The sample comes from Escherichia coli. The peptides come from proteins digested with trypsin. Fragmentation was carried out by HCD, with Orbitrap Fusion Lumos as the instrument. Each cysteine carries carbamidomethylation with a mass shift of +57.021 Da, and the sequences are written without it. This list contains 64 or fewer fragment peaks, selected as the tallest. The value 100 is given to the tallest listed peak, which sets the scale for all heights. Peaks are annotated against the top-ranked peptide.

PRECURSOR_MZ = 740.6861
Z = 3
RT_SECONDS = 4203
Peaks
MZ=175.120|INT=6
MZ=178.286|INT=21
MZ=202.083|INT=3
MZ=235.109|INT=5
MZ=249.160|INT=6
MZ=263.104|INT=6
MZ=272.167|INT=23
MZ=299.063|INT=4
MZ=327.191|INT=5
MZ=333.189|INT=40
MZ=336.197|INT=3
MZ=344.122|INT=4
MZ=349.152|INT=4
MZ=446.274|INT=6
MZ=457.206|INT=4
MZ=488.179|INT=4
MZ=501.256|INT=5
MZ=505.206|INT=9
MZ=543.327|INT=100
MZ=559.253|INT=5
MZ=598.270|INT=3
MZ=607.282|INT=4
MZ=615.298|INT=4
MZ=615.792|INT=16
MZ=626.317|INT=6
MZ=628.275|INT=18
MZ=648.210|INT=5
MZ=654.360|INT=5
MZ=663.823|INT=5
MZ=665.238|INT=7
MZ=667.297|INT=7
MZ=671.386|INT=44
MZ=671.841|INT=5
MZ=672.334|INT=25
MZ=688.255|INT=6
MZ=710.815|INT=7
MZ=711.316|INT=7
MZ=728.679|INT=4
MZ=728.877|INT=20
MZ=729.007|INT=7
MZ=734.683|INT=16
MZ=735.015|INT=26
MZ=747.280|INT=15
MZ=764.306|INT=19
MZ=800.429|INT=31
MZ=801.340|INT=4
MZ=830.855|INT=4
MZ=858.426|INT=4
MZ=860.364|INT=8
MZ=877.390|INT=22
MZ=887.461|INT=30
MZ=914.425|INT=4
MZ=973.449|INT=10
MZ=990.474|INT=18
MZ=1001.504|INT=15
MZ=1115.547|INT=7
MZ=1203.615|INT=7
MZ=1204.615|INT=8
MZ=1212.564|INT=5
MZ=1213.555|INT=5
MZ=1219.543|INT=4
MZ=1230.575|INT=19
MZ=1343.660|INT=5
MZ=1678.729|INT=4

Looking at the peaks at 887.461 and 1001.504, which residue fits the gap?
Taking the difference yields 114.043, in agreement with asparagine (N), residue mass 114.043.

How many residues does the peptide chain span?
Residue count: 20.

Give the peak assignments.
175.120 [y1], 202.083 [internal NS], 235.109 [a2], 263.104 [b2], 272.167 [y5²⁺], 327.191 [y6-H2O²⁺], 333.189 [y3], 336.197 [y6²⁺], 344.122 [internal N(+0.98)NN], 446.274 [y4], 457.206 [internal LN(+0.98)NN], 488.179 [b5-NH3], 501.256 [y9²⁺], 505.206 [b5], 543.327 [y5], 607.282 [y11-NH3²⁺], 615.792 [y11²⁺], 648.210 [b6-NH3], 654.360 [y6-NH3], 663.823 [y12-NH3²⁺], 665.238 [b6], 671.386 [y6], 672.334 [y12²⁺], 728.877 [y13²⁺], 734.683 [parent-H2O³⁺], 735.015 [parent-NH3³⁺], 747.280 [b7-NH3], 764.306 [b7], 800.429 [y7], 858.426 [y15²⁺], 860.364 [b8-NH3], 877.390 [b8], 887.461 [y8], 973.449 [b9-NH3], 990.474 [b9], 1001.504 [y9], 1115.547 [y10], 1212.564 [y11-H2O], 1213.555 [y11-NH3], 1219.543 [b11], 1230.575 [y11], 1343.660 [y12]

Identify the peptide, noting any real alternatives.
FDGNACVLLN(+0.98)NNSEQPIGTR, probability 90% or FDGNACVLLNN(+0.98)NSEQPIGTR, probability 5%

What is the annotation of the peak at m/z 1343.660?
m/z 1343.660: y12, the last 12 residues (LNNNSEQPIGTR), charge 1+.

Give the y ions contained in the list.
y1, y3, y4, y5, y6, y7, y8, y9, y10, y11, y12, y13 and y15.

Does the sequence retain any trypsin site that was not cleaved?
None present.